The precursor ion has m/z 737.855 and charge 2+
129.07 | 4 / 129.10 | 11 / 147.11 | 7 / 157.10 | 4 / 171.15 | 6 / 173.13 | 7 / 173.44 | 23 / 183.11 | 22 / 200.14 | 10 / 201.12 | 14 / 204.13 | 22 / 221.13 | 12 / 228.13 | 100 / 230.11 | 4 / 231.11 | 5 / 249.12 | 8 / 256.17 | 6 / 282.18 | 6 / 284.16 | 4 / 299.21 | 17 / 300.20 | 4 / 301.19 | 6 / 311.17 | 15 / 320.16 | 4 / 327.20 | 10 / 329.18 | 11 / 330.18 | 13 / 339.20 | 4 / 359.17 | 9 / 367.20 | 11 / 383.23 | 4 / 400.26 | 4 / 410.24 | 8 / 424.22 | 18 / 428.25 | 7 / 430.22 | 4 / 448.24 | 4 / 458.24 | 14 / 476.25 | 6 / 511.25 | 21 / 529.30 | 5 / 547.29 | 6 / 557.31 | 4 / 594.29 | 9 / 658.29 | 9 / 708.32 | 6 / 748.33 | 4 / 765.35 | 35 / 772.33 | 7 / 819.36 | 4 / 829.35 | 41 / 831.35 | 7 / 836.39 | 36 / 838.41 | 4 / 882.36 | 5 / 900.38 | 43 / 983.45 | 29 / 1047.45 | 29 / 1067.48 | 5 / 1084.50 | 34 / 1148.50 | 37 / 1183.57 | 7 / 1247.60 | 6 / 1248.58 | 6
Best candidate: AGVVTFAGNM(ox)SGYGK (prob. 99%)
Elemental formula: C64H99N17O21S; Calculated monoisotopic mass: 1473.6922 Da; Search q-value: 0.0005; Protein match: Peptidase, M23 family (HMPREF0397_0565, D5RBI0); Residues: 292-306; Organism: Fusobacterium nucleatum; Precursor neutral mass: 1473.695 Da
Fragment annotation:
b2 129.07
y1-H2O 129.10
y1 147.11
internal GV 157.10
internal VT-CO 173.13
internal VT-H2O 183.11
a3 200.14
internal VT 201.12
y2 204.13
internal TF-CO 221.13
b3 228.13
internal TF-H2O 231.11
internal TF 249.12
a4 299.21
b4 327.20
y3 367.20
a5 400.26
b5-H2O 410.24
y4 424.22
b5 428.25
y5 511.25
b6-H2O 557.31
y6-CH4SO 594.29
y6 658.29
y8-CH4SO 765.35
y7 772.33
y8 829.35
y9-CH4SO 836.39
y9 900.38
y10-CH4SO 983.45
y10 1047.45
y11-CH4SO 1084.50
y11 1148.50
y12-CH4SO 1183.57

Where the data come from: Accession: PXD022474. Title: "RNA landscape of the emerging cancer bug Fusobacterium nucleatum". In terms of species, the sample is from Fusobacterium nucleatum subsp. nucleatum ATCC 23726. Conditions of this sample: strain: ATCC 23726. Digestion protease: trypsin. Setup: Orbitrap Fusion, HCD.